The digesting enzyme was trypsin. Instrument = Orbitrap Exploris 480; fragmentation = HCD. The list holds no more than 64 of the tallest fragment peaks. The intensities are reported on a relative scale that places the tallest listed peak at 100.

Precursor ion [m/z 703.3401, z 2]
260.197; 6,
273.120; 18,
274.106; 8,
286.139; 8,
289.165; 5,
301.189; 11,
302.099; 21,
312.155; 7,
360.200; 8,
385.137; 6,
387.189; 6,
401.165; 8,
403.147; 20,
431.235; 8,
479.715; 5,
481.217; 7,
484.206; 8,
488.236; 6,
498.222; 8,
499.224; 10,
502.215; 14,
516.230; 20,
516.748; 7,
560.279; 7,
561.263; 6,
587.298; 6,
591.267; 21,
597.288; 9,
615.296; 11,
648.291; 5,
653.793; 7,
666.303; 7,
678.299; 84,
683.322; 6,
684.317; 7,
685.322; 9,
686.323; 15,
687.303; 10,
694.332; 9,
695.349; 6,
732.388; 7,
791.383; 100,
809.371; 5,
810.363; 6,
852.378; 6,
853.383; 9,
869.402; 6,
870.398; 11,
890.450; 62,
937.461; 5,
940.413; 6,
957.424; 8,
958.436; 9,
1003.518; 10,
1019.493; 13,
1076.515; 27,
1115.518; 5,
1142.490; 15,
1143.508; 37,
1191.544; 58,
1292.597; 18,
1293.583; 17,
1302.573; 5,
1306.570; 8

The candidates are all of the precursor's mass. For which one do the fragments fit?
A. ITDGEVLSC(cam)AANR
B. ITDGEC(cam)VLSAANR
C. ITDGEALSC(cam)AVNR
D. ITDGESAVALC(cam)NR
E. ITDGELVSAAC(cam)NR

Candidate A, ITDGEVLSC(cam)AANR. b and y ions with a match: 14 for A, 10 for B, 8 for C, 9 for D and 10 for E.

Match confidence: near certain
Assigned peaks: y2+ = 289.165; y3+ = 360.200; y4+ = 431.235; y5+ = 591.267; y6+ = 678.299; y7+ = 791.383; y8+ = 890.450; y9+ = 1019.493; y10+ = 1076.515; y11+ = 1191.544; y12+ = 1292.597; b4+ = 387.189; b5+ = 516.230; b6+ = 615.296; b3-H2O+ = 312.155; b5-H2O+ = 498.222; b6-H2O+ = 597.288; a5+ = 488.236; p-H2O++ = 694.332; int TDG = 274.106; int GEV = 286.139; int DGE = 302.099; int DGEV = 401.165; int TDGE = 403.147